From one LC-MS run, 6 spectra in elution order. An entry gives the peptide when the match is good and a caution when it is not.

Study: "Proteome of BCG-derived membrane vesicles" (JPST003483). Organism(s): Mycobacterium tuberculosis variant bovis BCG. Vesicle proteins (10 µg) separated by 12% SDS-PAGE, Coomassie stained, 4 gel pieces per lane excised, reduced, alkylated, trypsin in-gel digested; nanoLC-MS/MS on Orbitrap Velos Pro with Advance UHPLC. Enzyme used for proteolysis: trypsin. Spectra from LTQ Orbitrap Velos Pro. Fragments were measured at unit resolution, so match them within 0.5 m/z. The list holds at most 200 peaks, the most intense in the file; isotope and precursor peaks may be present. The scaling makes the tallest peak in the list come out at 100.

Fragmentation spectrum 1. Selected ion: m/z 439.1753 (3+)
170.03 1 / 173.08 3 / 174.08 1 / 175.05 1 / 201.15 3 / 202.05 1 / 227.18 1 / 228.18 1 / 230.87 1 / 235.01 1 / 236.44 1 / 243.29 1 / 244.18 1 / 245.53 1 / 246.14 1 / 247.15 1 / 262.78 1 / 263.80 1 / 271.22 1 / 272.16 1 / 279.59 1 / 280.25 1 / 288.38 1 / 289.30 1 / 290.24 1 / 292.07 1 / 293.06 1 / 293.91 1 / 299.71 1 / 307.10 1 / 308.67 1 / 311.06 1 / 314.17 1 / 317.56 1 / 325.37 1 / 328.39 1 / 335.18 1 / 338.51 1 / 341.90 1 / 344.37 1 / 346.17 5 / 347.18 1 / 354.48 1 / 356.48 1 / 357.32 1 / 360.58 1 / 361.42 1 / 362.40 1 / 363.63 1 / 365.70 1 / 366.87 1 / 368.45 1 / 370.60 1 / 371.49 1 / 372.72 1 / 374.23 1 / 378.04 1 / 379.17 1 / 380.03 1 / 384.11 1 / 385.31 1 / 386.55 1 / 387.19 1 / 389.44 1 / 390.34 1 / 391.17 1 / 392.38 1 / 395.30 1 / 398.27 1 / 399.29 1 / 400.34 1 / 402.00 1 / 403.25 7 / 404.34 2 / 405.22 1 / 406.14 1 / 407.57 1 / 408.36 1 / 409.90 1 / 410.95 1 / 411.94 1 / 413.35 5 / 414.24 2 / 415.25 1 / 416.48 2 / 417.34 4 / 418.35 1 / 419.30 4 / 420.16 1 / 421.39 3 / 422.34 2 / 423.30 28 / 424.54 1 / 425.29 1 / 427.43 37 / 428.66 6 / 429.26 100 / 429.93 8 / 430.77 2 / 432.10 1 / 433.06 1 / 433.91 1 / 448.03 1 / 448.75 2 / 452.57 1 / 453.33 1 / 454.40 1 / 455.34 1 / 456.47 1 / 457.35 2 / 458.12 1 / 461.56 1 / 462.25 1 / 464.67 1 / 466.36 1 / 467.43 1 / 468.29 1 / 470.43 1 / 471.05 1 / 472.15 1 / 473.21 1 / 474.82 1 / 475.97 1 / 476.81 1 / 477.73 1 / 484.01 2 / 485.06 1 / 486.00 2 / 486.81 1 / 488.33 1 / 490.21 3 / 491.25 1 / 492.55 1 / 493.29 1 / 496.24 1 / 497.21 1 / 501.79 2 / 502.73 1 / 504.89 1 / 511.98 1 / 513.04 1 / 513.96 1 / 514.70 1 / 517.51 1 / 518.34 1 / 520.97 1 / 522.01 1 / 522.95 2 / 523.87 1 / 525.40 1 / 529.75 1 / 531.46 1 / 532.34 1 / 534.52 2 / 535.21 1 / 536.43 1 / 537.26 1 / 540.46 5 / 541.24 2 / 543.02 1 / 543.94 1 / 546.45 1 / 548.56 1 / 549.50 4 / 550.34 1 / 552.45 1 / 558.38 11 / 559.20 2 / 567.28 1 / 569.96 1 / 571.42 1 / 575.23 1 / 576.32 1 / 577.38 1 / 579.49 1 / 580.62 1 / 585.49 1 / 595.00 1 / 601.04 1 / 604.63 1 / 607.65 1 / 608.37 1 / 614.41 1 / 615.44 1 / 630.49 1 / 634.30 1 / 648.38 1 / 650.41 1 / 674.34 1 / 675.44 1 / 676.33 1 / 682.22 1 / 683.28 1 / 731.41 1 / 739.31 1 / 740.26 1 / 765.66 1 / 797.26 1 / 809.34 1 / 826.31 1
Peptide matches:
1. SLLEGEGSSGGGGR and an iron(III) ion in place of three protons (+52.911 Da), position not fixed by the fragments (confidence 0.40)
Annotated peaks: a2 = 173.08, b2 = 201.15, y4 = 346.17, y5 = 403.25, y5 iso1 = 404.34, b10²⁺ = 486.00, y6 = 490.21, y6 iso1 = 491.25, y12²⁺ = 558.38

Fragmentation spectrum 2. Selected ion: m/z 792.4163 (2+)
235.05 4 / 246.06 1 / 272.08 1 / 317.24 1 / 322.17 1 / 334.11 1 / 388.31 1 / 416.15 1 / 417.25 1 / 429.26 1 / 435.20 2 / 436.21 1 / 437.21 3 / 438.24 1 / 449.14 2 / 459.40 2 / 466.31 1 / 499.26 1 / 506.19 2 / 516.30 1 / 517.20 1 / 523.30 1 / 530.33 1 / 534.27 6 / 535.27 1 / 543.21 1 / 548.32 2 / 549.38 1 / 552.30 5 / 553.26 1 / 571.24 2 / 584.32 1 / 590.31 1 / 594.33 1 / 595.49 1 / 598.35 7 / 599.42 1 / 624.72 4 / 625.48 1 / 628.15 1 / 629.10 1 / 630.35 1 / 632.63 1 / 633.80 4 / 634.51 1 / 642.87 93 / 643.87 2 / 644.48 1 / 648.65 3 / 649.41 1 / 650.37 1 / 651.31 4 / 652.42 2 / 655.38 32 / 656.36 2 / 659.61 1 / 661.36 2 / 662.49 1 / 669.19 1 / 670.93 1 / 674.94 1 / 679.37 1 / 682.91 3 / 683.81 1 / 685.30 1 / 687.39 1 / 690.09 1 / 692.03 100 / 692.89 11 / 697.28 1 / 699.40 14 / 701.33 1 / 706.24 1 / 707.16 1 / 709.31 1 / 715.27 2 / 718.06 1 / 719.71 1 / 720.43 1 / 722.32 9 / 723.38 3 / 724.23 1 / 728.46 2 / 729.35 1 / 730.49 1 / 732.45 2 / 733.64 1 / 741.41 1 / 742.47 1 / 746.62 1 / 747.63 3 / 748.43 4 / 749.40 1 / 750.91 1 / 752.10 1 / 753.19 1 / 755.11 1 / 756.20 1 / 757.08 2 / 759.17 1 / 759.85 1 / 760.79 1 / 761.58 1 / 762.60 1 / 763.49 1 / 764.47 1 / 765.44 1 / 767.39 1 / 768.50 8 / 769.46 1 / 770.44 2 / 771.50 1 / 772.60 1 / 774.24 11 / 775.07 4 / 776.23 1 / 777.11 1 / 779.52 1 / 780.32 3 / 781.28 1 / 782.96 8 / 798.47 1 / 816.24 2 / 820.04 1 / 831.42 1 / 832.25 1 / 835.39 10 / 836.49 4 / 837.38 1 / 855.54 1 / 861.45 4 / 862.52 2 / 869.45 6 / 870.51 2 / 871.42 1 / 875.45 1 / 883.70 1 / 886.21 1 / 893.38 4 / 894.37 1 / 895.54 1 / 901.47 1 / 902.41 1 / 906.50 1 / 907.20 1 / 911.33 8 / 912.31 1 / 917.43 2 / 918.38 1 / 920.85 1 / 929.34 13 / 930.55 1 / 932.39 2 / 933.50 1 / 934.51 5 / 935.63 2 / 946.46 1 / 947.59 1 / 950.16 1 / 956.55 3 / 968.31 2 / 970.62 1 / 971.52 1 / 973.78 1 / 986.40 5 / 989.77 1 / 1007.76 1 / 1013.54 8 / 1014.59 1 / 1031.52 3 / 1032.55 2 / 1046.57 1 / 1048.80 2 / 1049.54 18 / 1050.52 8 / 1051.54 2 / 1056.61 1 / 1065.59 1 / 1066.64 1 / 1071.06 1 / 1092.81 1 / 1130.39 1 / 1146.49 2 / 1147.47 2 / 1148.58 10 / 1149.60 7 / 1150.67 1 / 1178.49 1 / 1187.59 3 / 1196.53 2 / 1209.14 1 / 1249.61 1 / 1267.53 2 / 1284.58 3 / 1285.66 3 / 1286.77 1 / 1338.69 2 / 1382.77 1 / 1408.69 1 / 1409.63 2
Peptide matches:
1. ADLPC[+71.0371]GSTIGPLAAAR (confidence 0.90)
Annotated peaks: y9²⁺ = 435.20, y6 = 598.35, y6 iso1 = 599.42, y13²⁺ = 642.87, y7 = 655.38, y7 iso1 = 656.36, y14²⁺ = 699.40, b7 = 715.27, y8 = 768.50, y8 iso1 = 769.46, y9 = 869.45, y9 iso1 = 870.51, b9-H2O = 911.33, b9-H2O iso1 = 912.31, b9 = 929.34, y10 = 956.55, b10 = 986.40, y11 = 1013.54, y11 iso1 = 1014.59, y12 = 1187.59, y13 = 1284.58, y13 iso1 = 1285.66

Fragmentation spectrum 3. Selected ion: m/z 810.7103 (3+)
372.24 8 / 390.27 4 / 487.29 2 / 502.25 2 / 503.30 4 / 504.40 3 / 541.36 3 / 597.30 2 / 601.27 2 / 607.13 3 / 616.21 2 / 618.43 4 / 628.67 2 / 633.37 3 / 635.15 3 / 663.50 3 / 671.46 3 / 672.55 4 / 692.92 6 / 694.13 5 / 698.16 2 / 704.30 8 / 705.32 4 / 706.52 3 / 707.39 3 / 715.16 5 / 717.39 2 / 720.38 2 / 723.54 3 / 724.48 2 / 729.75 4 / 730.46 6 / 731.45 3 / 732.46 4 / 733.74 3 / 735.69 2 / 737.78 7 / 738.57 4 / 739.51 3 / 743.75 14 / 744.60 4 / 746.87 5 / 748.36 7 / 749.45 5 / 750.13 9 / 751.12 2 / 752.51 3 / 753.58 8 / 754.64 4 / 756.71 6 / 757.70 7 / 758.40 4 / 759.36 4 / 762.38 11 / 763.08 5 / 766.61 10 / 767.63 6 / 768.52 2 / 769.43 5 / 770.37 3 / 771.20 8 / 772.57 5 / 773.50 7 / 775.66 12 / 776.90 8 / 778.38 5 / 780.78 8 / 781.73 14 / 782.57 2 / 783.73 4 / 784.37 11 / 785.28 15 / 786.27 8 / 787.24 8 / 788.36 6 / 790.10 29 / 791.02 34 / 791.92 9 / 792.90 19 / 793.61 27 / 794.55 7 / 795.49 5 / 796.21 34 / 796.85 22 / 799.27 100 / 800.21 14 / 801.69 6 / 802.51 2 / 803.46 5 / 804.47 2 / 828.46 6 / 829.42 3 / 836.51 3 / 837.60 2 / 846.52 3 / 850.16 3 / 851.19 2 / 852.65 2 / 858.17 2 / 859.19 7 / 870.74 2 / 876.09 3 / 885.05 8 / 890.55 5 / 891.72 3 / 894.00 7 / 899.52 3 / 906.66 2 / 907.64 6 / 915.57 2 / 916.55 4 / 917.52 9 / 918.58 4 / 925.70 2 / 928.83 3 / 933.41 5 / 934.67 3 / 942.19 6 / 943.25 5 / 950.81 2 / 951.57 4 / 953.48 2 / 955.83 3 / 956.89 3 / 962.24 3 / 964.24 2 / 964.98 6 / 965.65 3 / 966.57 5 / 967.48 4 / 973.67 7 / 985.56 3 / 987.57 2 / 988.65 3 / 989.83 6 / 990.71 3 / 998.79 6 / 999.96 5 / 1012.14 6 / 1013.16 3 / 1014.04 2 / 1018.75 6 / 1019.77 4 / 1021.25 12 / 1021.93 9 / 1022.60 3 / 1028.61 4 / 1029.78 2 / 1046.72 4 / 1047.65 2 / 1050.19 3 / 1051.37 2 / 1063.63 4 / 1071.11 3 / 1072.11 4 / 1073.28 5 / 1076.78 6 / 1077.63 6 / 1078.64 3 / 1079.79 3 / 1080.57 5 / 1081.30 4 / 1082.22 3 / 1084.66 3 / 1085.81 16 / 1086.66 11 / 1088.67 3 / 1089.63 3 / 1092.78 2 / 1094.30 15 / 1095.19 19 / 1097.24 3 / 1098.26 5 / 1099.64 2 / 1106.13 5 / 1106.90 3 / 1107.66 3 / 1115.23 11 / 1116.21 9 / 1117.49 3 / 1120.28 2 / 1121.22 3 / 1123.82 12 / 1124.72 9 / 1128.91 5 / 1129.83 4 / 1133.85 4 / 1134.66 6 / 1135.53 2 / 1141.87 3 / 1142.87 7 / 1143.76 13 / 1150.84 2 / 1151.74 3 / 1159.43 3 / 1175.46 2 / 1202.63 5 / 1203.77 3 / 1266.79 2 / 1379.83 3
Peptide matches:
1. LASYLDKVQALEEANNDLENK with an iron(III) ion in place of three protons (+52.911 Da); the site is not settled (confidence 0.90)
Annotated peaks: y3 = 390.27, y4 = 503.30, b14²⁺ = 766.61, y13²⁺ = 771.20, y6 = 785.28, y6 iso1 = 786.27, b8 = 890.55, b8 iso1 = 891.72, b18²⁺ = 1021.25, b19²⁺ = 1085.81, y19²⁺ = 1123.82, b11 = 1202.63, b11 iso1 = 1203.77

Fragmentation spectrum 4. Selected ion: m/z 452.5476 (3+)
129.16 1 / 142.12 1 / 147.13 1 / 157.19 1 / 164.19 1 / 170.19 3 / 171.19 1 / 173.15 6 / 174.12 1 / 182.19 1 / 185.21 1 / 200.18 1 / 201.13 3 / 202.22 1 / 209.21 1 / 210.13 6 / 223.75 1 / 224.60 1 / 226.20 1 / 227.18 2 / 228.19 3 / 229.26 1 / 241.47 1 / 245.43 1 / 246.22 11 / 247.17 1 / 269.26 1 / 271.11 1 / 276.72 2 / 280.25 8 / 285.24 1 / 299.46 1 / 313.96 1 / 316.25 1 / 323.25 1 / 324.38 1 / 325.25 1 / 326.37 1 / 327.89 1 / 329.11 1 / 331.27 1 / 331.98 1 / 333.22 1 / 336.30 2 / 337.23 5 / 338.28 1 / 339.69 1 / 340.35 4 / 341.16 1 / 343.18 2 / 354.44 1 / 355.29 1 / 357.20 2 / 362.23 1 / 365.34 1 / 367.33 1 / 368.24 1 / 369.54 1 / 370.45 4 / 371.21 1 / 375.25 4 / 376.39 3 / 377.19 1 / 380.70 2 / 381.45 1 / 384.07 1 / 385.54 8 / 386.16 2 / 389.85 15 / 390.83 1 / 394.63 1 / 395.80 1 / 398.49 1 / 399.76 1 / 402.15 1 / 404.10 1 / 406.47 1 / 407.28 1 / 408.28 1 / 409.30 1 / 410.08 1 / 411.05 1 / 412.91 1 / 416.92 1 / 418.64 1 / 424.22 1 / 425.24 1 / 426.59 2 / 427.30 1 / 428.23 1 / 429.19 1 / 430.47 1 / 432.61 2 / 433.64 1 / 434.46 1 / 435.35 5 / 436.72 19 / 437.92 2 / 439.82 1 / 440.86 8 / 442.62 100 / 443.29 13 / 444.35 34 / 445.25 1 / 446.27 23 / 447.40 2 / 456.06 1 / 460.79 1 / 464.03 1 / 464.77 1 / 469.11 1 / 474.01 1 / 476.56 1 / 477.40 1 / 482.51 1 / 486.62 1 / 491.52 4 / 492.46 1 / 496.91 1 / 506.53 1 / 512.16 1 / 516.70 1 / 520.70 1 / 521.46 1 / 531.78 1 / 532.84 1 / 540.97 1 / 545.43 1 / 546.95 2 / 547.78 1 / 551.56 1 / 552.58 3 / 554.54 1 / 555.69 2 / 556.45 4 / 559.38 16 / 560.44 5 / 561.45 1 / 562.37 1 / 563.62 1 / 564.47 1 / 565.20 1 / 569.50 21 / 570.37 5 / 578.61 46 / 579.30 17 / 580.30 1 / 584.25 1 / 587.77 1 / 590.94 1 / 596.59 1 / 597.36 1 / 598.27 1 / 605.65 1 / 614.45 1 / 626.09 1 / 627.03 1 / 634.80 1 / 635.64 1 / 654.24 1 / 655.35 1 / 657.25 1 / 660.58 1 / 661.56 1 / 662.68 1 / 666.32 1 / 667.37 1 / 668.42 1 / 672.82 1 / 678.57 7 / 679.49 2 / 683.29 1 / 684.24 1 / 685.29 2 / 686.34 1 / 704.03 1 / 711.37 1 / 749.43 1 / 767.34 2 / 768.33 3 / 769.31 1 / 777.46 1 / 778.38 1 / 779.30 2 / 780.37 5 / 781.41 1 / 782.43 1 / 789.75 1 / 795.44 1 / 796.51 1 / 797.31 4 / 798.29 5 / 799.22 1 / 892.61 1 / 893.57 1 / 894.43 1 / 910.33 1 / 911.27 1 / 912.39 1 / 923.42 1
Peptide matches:
1. SLDLDSIIAEVK with an iron(III) ion in place of three protons (+52.911 Da) (unlocalised) (confidence 0.90)
Annotated peaks: a2 = 173.15, b2 = 201.13, y2-H2O = 228.19, y2 = 246.22, y5²⁺ = 280.25, y3 = 375.25, y4 = 446.27, y4 iso1 = 447.40, y5 = 559.38, y5 iso1 = 560.44, y10-H2O²⁺ = 569.50, y10²⁺ = 578.61, b5-H2O = 579.30, b5-H2O iso1 = 580.30, b7 = 797.31

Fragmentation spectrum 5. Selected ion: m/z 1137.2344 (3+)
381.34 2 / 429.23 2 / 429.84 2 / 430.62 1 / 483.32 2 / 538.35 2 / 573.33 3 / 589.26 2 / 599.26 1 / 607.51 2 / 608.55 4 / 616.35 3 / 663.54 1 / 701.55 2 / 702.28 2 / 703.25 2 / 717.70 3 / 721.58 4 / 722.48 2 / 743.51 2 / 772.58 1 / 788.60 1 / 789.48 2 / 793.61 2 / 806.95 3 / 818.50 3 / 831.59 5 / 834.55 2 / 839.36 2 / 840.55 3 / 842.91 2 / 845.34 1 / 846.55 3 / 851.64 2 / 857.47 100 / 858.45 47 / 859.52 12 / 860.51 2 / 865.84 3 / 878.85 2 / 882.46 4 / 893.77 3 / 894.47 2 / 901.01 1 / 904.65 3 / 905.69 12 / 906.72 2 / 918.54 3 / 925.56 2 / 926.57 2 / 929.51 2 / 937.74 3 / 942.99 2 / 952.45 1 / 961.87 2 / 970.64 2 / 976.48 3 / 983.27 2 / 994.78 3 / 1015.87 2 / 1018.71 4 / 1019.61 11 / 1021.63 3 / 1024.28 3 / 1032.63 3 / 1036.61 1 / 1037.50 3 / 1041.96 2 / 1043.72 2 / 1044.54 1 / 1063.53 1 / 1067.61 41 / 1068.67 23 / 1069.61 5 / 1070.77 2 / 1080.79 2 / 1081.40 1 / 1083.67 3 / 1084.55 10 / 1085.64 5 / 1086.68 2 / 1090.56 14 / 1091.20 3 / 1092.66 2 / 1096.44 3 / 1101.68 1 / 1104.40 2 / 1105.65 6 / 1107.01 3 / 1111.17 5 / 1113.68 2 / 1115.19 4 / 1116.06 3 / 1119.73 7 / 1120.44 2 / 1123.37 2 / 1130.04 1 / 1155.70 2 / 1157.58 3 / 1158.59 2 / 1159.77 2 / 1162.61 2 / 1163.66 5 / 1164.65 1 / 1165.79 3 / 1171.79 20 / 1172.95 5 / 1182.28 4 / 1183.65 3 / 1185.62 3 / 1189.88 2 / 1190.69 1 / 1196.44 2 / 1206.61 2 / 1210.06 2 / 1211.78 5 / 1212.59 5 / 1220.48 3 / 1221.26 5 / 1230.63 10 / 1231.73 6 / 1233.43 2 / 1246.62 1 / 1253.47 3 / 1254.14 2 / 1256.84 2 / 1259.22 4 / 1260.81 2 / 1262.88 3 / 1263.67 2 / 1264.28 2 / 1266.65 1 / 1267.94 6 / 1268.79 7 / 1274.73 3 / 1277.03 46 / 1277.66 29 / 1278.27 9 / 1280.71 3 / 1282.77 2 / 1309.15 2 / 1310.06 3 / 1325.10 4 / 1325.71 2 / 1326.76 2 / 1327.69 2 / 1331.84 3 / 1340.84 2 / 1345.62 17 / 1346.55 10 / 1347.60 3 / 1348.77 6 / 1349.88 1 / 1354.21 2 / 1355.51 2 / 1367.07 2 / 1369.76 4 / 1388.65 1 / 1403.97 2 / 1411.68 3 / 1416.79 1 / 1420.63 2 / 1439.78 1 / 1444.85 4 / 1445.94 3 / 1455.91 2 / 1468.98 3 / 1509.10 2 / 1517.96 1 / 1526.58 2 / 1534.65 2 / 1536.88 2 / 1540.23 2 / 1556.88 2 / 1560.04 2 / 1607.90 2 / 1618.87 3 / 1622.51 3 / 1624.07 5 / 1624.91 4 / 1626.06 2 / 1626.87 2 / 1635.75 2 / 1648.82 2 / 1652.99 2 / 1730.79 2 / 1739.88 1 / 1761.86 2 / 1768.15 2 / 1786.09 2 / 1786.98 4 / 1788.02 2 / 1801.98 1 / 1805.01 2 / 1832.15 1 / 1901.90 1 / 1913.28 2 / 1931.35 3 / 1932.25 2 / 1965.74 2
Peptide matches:
1. KLGIPVIAILDTN[+0.9840]C[+57.0215]DPDEVDYPIPGNDDAIR (confidence 0.30)
2. KLGIPVIAILDTNC[+57.0215]DPDEVDYPIPGNDDAIR at M+1 (confidence 0.20)
3. KLGIPVIAILDTNC[+57.0215]DPDEVDYPIPGN[+0.9840]DDAIR (confidence 0.10)
Annotated peaks for the first candidate: y5 = 589.26, b6 = 608.55, b7 = 721.58, b7 iso1 = 722.48, y8 = 857.47, y8 iso1 = 858.45, b9 = 905.69, b9 iso1 = 906.72, y9 = 970.64, b10 = 1018.71, y10 = 1067.61, y10 iso1 = 1068.67, b20²⁺ = 1090.56, b21²⁺ = 1171.79, y11 = 1230.63, y11 iso1 = 1231.73, b23²⁺ = 1277.03, b13-H2O = 1331.84, y13 = 1444.85, y13 iso1 = 1445.94

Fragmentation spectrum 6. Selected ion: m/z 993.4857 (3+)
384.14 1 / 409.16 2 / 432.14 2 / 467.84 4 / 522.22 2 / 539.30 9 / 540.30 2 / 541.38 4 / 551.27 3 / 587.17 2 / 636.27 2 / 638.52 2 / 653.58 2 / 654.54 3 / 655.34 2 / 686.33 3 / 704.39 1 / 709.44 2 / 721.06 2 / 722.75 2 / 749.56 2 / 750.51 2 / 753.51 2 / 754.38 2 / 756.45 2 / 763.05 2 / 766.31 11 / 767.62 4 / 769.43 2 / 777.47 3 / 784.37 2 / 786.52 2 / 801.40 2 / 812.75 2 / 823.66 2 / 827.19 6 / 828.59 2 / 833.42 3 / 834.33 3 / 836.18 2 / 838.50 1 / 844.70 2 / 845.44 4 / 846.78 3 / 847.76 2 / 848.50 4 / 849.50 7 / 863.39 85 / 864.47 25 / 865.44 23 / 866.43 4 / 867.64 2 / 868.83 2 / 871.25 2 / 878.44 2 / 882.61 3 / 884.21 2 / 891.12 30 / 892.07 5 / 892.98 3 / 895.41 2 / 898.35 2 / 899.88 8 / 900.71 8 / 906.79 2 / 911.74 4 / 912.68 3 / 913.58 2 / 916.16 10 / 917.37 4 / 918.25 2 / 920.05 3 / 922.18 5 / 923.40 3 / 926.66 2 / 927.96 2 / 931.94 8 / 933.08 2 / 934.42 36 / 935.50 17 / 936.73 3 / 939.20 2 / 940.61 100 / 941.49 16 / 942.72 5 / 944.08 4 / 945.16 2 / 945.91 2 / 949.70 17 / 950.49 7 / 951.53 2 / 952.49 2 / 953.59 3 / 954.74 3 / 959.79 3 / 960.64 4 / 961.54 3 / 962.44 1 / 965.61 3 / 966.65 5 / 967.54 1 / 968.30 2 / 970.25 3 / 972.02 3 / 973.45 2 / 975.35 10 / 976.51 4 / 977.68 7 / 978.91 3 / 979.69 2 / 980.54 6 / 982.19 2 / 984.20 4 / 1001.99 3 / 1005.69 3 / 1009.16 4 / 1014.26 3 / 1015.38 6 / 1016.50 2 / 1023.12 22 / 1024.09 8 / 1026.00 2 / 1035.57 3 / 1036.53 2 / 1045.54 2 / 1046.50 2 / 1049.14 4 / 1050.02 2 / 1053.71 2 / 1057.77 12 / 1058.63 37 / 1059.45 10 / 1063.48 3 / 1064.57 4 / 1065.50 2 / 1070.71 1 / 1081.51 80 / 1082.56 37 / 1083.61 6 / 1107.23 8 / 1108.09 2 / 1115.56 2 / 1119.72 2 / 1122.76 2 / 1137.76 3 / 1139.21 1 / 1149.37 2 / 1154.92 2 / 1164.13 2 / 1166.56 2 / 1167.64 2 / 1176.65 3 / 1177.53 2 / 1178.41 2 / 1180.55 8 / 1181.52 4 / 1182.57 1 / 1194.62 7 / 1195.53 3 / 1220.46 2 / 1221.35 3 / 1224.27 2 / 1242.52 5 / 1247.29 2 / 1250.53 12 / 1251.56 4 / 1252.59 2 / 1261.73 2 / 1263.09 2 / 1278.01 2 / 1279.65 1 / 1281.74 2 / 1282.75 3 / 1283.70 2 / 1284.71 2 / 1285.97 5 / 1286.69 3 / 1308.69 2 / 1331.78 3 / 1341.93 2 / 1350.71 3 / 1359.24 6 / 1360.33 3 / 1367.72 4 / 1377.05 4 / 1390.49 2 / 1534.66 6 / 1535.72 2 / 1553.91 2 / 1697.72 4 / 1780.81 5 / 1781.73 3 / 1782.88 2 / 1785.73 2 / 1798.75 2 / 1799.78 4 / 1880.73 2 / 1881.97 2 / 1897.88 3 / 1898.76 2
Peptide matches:
1. LNPDVNLVDTLN[-17.0265]GGEYTVFAPTNAAFDK (confidence 0.35)
Annotated peaks: b5 = 539.30, b5 iso1 = 540.30, y5 = 551.27, y7 = 766.31, y8 = 863.39, y8 iso1 = 864.47, b17-H2O²⁺ = 891.12, b17²⁺ = 899.88, y9 = 934.42, y9 iso1 = 935.50, b18-H2O²⁺ or y18-H2O²⁺ = 940.61, y18²⁺ or b18²⁺ = 949.70, b9 = 980.54, b19²⁺ = 1023.12, y20²⁺ = 1057.77, b20²⁺ = 1058.63, y10 or b10 = 1081.51, y21²⁺ or b21²⁺ = 1107.23, y11 = 1180.55, y11 iso1 = 1181.52, b11 = 1194.62, b11 iso1 = 1195.53, b24²⁺ = 1250.53, b15 = 1534.66, b15 iso1 = 1535.72, b16 = 1697.72, b17-H2O = 1780.81, b17-H2O iso1 = 1781.73